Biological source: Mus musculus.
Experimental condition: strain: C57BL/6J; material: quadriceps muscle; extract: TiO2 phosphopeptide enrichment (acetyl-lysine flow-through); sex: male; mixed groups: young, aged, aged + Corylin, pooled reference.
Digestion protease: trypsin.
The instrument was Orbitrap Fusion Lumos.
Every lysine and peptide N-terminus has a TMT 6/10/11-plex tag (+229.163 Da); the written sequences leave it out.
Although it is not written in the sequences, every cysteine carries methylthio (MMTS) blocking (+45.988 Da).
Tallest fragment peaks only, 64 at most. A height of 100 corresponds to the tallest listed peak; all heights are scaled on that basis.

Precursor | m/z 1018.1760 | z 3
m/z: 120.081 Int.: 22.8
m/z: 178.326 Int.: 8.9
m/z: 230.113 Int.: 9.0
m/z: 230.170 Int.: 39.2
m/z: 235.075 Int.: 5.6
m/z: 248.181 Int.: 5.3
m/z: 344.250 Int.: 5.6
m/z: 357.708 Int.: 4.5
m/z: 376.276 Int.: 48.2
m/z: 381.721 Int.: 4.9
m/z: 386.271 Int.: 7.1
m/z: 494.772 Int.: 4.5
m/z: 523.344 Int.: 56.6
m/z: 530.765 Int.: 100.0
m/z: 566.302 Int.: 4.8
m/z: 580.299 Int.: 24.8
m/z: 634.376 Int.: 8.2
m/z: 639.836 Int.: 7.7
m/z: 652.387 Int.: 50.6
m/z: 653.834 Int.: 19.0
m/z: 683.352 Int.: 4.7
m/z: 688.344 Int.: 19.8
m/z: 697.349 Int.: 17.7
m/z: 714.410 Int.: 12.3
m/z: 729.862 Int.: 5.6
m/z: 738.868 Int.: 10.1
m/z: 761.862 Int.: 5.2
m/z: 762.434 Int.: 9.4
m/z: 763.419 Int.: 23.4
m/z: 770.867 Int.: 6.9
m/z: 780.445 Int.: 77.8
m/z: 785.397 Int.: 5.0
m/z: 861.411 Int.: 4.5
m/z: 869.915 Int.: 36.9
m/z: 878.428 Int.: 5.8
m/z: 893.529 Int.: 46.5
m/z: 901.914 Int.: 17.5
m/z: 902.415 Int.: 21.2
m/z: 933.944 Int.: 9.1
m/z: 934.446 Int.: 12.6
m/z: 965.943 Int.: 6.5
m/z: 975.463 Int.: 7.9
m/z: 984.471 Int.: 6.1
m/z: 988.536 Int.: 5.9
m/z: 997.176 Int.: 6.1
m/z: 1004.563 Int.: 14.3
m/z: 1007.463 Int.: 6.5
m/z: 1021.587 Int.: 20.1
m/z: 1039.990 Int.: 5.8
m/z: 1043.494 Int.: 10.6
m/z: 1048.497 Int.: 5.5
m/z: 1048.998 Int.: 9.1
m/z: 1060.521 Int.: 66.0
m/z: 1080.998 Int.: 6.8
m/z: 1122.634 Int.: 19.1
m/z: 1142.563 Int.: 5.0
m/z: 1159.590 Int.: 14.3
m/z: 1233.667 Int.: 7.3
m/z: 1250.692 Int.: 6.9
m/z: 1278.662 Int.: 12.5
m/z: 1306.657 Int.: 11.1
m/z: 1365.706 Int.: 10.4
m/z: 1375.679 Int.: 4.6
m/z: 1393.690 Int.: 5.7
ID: RAGAEGSSN[Deamidated]VFSM[Oxidation]FDQTQIQEFK
Posterior probability: 0.95
Calculated monoisotopic mass: 3051.5013 Da
Precursor error: +1.6 ppm
Bonds covered: 15 of 22
Species: Mus musculus
Neutral mass: 3051.506 Da
Marked peaks:
- immonium F, 120.08
- int. QT, 230.11
- tag ion, 230.17
- int. SM[Oxidation], 235.08
- b5++, 357.71
- y1, 376.28
- y4-H2O++, 381.72
- b1, 386.27
- y2, 523.34
- b9++, 530.77
- b10++, 580.30
- y3-H2O, 634.38
- y3, 652.39
- b11++, 653.83
- b12-H2O++, 688.34
- b12++, 697.35
- b5, 714.41
- b13-H2O++, 761.86
- y4-H2O, 762.43
- y4-NH3, 763.42
- b13++, 770.87
- y4, 780.45
- y5, 893.53
- b15++, 901.91
- b15++ 13C, 902.42
- b16++, 965.94
- y6-NH3, 1004.56
- b17-H2O++, 1007.46
- y6, 1021.59
- b9-NH3, 1043.49
- b9, 1060.52
- y7, 1122.63
- b10-NH3, 1142.56
- b10, 1159.59
- y8-NH3, 1233.67
- y8, 1250.69
- a11, 1278.66
- b11, 1306.66
- b12-H2O, 1375.68
- b12, 1393.69